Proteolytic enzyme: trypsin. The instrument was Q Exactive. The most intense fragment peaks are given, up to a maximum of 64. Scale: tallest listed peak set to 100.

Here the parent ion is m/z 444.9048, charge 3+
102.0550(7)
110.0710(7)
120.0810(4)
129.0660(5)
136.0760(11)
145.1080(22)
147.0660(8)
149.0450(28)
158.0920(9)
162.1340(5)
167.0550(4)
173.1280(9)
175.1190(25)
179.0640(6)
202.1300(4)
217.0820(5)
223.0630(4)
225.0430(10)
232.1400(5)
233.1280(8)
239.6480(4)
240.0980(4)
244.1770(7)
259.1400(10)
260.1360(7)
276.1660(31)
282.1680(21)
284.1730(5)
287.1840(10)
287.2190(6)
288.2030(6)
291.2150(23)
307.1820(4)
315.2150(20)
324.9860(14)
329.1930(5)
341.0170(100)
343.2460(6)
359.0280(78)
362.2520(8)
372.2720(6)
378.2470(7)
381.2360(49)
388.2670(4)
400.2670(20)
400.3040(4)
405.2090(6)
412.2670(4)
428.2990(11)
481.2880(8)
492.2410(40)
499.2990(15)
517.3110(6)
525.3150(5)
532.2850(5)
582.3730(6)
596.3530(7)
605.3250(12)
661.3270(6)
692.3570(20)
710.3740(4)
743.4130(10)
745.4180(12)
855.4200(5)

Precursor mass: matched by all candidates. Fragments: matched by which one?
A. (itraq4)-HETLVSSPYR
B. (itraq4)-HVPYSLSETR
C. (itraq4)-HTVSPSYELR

The answer is (itraq4)-HVPYSLSETR, option B.

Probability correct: 99%
Matched peaks: 175.1190: y1+ +R | 276.1660: y2+ +T | 405.2090: y3+ +E | 492.2410: y4+ +S | 605.3250: y5+ +L | 692.3570: y6+ +S | 855.4200: y7+ +Y | 282.1680: b1+ +(itraq4)-H | 381.2360: b2+ +V | 239.6480: b3++ +P | 158.0920: y1-NH3+ | 259.1400: y2-NH3+ | 710.3740: b5-H2O+ | 102.0550: imm(E) | 110.0710: imm(H) | 136.0760: imm(Y) | 145.1080: whole tag